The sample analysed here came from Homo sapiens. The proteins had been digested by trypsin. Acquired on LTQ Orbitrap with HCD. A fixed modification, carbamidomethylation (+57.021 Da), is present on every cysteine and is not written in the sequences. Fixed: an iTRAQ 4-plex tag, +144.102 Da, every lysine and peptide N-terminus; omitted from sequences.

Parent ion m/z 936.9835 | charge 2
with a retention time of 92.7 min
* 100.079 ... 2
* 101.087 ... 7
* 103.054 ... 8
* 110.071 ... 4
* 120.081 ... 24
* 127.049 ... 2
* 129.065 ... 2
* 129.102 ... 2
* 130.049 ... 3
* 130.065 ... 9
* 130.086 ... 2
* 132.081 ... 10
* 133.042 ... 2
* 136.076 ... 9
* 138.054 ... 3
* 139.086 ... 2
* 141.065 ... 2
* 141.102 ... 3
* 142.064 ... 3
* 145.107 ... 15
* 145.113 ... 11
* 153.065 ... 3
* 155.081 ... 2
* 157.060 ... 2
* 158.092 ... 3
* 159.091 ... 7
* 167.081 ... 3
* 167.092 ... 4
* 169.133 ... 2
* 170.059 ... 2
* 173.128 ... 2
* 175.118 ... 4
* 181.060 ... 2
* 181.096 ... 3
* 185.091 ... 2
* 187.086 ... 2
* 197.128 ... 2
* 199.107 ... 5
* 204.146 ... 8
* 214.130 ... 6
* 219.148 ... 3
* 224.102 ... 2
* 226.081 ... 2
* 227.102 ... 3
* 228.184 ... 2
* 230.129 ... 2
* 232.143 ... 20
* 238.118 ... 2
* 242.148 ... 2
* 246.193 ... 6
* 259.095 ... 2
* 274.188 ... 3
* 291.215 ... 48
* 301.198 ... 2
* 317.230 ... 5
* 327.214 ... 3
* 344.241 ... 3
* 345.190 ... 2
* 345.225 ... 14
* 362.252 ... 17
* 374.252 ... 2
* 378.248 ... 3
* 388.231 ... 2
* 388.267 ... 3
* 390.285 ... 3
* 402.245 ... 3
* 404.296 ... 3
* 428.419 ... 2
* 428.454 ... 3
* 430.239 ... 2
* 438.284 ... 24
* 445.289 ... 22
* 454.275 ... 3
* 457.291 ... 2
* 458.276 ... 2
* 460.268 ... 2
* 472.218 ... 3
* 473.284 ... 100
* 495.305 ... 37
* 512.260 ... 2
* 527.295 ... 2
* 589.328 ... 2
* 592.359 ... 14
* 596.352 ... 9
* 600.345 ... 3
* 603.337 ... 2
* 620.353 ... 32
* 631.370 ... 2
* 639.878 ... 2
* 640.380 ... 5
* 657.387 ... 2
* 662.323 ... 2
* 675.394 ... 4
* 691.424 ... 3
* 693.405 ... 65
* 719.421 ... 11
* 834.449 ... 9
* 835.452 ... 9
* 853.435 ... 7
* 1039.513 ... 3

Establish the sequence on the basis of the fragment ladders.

For precursor m/z 936.9835 and charge 2+: neutral mass 1871.952 Da.

We read the y series from the C-terminus, starting from water plus a proton (19.018):
y1 291.215: +272.197 = K(+144.10)
y2 438.284: +147.069 = F
y3 495.305: +57.021 = G
y4 596.352: +101.047 = T
y5 693.405: +97.053 = P
y6 853.435: +160.030 = C(+57.02)
y7 1039.513: +186.078 = W
From the last y ion to the whole peptide (MH+): 833.45 = an unassigned stretch

b ladder, starting at 1.007 for a proton, read from the N-terminus:
b1 232.143: +231.136 = S with the terminal +144.10
b2 345.225: +113.082 = L/I
b3 473.284: +128.059 = Q
b4 620.353: +147.069 = F
b5 719.421: +99.068 = V
b6 834.449: +115.028 = D

Peptide: SIQFVDWCPTGFK | calculated mass: 1871.948 Da. Telling L from I takes more than these masses.

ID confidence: 99%
Fragment matches:
immonium F 120.081
immonium C(cam) 133.042
immonium W 159.091
internal PT-H2O 181.096
internal PT 199.107
a1 204.146
b1 232.143
internal IQ 242.148
y1-NH3 274.188
y1 291.215
a2 317.230
b2-H2O 327.214
b2 345.225
y2 438.284
a3 445.289
b3 473.284
y3 495.305
a4 592.359
y4 596.352
b4 620.353
y5-H2O 675.394
a5 691.424
y5 693.405
b5 719.421
b6 834.449
b6 isotope 835.452
y6 853.435
y7 1039.513